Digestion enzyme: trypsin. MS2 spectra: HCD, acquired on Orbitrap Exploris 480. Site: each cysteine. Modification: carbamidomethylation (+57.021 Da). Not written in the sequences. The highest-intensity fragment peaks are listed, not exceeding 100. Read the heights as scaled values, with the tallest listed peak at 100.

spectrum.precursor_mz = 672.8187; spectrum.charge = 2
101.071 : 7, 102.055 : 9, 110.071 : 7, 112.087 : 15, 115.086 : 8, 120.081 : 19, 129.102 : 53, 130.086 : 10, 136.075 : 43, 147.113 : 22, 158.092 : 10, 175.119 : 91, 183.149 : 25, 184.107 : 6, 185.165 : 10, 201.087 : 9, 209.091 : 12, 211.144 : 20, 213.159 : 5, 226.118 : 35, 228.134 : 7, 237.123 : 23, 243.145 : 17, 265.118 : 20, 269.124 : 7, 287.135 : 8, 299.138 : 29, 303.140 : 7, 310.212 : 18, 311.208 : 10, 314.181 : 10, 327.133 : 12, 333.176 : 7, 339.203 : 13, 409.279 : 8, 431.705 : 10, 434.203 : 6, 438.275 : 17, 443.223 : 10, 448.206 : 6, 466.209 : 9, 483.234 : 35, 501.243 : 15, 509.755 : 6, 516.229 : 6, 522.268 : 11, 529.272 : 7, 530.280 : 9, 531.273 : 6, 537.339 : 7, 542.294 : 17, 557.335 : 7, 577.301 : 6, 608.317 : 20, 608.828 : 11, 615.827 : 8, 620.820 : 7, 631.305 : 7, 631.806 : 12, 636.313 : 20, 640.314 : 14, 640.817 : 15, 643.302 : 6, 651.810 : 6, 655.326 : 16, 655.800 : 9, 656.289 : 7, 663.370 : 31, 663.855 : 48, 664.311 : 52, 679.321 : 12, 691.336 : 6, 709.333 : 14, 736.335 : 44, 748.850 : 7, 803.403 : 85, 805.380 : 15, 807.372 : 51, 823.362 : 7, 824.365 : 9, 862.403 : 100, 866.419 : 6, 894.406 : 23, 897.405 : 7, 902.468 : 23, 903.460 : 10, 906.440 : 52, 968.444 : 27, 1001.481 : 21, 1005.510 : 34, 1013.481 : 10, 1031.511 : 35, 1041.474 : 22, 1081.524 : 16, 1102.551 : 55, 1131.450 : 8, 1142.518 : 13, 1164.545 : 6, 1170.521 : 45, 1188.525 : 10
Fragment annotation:
mz,ion
175.119,y1
522.268,y4
636.313,y5
862.403,y7
431.705,y7++
509.755,y8++
327.133,b2
483.234,b3
709.333,b5
823.362,b6
894.406,b7
1041.474,b8
1170.521,b9
158.092,y1-NH3
287.135,y2-NH3
434.203,y3-NH3
1001.481,y8-NH3
501.243,y8-NH3++
1164.545,y9-NH3
466.209,b3-NH3
299.138,a2
866.419,a7
1013.481,a8
1142.518,a9
664.311,precursor-NH3++
102.055,imm(E)
112.087,imm(R-NH3)
120.081,imm(F)
136.075,imm(Y)
Candidate sequences:
1. YYRPENAFER, very high
Calculated mass: 1343.6258 Da
Precursor error: -2.2 ppm
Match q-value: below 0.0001
Measured neutral mass: 1343.623 Da
Probably co-isolated: NKAEVPEGTFPR, 2+, precursor 672.85. Ions: b2 243.145, b3 314.181, b4 443.223, b5 542.294, y7 803.403, y8 902.468, y9 1031.511, y10 1102.551